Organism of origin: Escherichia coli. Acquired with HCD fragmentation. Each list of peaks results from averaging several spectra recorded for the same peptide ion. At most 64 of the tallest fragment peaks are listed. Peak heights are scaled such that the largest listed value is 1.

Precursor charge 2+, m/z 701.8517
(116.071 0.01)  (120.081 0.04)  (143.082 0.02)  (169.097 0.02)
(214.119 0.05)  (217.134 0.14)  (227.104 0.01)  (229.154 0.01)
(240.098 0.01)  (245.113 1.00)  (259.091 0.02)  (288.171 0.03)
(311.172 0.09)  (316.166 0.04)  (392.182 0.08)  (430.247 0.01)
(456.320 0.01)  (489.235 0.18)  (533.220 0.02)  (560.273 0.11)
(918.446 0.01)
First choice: EEIIANYHANTK
Conf.: 60%
Not ruled out: something else - 40%
Annotation: b2+ 259.091, y8+ 918.446